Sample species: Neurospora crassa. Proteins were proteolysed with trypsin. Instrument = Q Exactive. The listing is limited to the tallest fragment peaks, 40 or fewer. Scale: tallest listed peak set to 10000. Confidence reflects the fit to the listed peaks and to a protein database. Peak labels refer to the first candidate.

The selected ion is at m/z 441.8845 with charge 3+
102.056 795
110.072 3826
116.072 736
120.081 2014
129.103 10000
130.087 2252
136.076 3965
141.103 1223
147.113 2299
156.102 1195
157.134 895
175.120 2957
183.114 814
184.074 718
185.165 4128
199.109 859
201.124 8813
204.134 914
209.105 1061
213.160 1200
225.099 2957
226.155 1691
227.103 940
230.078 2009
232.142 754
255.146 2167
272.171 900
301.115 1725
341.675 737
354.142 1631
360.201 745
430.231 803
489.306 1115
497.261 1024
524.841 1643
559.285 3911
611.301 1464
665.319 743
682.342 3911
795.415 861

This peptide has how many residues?
Residues: 12.

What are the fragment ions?
110.072 immonium H, 175.120 y1, 201.124 a2, 232.142 y2, 301.115 internal-NDA, 341.675 y6 2+, 360.201 y3, 497.261 y4, 611.301 y5, 665.319 y6-NH3, 682.342 y6

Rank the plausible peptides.
1) DINDAIANHQGR (99%)

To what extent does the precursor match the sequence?
Calculated m/z 441.8849 implies an error of -0.8 ppm.